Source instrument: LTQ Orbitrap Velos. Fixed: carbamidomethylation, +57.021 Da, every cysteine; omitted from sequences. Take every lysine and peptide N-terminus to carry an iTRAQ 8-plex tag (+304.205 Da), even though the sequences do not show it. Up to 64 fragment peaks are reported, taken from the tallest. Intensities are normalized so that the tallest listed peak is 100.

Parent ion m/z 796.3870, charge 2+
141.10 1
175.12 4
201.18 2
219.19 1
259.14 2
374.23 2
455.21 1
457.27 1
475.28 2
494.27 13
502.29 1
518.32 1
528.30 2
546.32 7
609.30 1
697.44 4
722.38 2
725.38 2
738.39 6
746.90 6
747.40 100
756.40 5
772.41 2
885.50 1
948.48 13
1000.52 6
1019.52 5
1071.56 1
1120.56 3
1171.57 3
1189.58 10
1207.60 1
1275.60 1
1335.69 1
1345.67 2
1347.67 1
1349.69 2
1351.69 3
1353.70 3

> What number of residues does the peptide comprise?
Peptide length = 11 residues.

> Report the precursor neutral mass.
1590.759 Da, which is the difference m/z − 1.00728 multiplied by 2.

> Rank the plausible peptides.
S[Phospho]TAPEIDAFTR (very high)

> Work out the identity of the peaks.
175.12 y1, 494.27 y4, 609.30 y5, 722.38 y6, 948.48 y8, 1019.52 y9, 1120.56 y10, 259.14 y2-17, 475.28 b2-98, 546.32 b3-98, 772.41 b5-98, 885.50 b6-98, 1000.52 b7-98, 1071.56 b8-98, 747.40 precursor-98^2, 455.21 internal-PEID

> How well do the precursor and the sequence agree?
With a calculated m/z of 796.3872, the error comes to -0.2 ppm.

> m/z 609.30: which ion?
The ion y5 gives the peak at m/z 609.30; it corresponds to the last 5 residues (DAFTR), charge 1+.

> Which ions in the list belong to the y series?
y1, y4, y5, y6, y8, y9 and y10.